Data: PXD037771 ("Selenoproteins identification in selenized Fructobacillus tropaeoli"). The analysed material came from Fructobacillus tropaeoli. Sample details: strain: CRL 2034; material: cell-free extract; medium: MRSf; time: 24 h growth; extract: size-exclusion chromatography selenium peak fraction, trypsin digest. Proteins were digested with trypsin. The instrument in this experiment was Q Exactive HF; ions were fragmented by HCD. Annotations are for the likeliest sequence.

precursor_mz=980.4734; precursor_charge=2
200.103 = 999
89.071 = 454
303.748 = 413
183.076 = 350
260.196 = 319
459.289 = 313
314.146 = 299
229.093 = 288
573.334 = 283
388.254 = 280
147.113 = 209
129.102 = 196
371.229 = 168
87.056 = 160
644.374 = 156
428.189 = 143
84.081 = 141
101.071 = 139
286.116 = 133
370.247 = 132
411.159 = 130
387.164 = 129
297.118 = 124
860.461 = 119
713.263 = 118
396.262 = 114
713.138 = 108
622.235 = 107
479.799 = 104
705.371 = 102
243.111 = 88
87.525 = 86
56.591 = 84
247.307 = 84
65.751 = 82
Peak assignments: 147.113 [y1+], 260.196 [y2+], 388.254 [y3+], 459.289 [y4+], 573.334 [y5+], 644.374 [y6+], 200.103 [b2+], 314.146 [b3+], 428.189 [b4+], 129.102 [y1-H2O+], 370.247 [y3-H2O+], 371.229 [y3-NH3+], 183.076 [b2-NH3+], 297.118 [b3-NH3+], 411.159 [b4-NH3+], 229.093 [internal-NN], 243.111 [internal-QN], 286.116 [internal-NNG], 387.164 [internal-NNGT], 84.081 [immonium K-NH3], 87.056 [immonium N], 101.071 [immonium Q]
Top hit: AQNNGTDTLNADTANAQLK [99%]
Error: +1.5 ppm
Bonds covered: 9 of 18
Source protein: Exopolysaccharide export protein/domain GumC/Wzc1 (GumC) (R53137_KAKDMLNK_00104, A0ABN9YNG7)
Residues: 3849-3867
Species: Fructobacillus tropaeoli
Measured neutral mass: 1958.932 Da
Order taken from the database: A1-Q2, G5-T13